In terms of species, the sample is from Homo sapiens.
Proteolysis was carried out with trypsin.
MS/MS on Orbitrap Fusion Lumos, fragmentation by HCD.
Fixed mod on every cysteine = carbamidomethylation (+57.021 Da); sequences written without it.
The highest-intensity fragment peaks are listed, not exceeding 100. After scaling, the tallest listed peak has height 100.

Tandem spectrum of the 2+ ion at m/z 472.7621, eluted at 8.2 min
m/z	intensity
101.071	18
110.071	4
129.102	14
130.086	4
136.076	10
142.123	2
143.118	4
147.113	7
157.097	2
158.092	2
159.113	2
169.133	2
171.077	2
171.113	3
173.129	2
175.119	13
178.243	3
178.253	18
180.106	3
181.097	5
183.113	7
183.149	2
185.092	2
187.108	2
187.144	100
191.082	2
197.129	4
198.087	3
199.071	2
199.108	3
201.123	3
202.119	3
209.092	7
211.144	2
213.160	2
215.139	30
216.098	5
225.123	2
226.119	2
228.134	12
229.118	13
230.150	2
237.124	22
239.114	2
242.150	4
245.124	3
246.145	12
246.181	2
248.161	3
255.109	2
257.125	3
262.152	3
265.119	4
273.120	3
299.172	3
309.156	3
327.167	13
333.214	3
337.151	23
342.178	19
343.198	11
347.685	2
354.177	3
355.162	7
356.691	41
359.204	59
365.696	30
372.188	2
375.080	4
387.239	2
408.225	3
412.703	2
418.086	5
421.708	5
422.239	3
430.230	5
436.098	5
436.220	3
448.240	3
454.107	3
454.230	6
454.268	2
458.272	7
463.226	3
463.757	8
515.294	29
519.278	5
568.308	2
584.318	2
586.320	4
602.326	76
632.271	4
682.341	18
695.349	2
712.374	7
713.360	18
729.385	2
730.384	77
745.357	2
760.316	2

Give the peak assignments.
y1 +R (175.119), y2 +S (262.152), y3 +P (359.204), y4 +V (458.272), y5 +G (515.294), y6 +S (602.326), y7 +Q (730.384), y7^2 (365.696), y8^2 +L (422.239), b2 +TL (215.139), b3 +Q (343.198), b4 +S (430.230), b6 +GV (586.320), y1-NH3 (158.092), y2-NH3 (245.124), y3-NH3 (342.178), y6-H2O (584.318), y7-H2O (712.374), y7-NH3 (713.360), y7-H2O^2 (356.691), b2-H2O (197.129), b6-H2O (568.308), a2 (187.144), precursor-H2O^2 (463.757), int GV-CO (129.102), int GV (157.097), int PS (185.092), int QS-H2O (198.087), int QS (216.098), int LQ (242.150), int QSG-H2O (255.109), int QSG (273.120), int QSGV (372.188), immonium Q (101.071)

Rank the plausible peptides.
TLQSGVPSR
Conf.: very strong, 99%

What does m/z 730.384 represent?
The signal at m/z 730.384 corresponds to y7, namely the last 7 residues (QSGVPSR), charge 1+.

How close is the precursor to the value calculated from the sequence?
m/z calculated: 472.7616. Resulting error: +1.0 ppm.